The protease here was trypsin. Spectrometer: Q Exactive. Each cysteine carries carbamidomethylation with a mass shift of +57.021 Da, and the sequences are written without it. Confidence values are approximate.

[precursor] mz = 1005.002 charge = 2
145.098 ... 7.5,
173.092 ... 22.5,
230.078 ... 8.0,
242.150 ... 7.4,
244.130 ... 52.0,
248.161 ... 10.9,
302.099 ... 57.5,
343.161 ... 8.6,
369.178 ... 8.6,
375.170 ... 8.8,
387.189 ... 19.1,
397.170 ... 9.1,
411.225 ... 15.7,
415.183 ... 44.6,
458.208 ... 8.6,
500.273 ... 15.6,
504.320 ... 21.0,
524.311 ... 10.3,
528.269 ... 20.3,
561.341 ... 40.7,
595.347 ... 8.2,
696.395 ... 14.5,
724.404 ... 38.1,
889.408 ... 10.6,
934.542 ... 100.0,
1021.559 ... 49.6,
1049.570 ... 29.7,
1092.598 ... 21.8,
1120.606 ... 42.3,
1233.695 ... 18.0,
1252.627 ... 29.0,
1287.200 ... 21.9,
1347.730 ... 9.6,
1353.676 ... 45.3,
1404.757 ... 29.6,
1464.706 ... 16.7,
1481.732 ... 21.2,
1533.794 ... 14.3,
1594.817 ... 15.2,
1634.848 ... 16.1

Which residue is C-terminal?
Lysine (K)

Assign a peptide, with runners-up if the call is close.
TAAMTEGNLADPIYGPFLK, 99%

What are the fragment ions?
{"y4": 504.320, "y5": 561.341, "y6": 724.404, "y8": 934.542, "y9": 1049.570, "y10": 1120.606, "y11": 1233.695, "y12": 1347.730, "y13": 1404.757, "y14": 1533.794, "y15": 1634.848, "b2": 173.092, "b3": 244.130, "b4": 375.170, "b9": 889.408, "b5-H2O": 458.208, "a2": 145.098}

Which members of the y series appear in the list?
y4, y5, y6, y8, y9, y10, y11, y12, y13, y14 and y15.

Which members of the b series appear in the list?
b2, b3, b4 and b9.

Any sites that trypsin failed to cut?
No missed cleavages.

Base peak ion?
m/z: 934.542 | Ion: y8 | Description: the last 8 residues (PIYGPFLK), charge 1+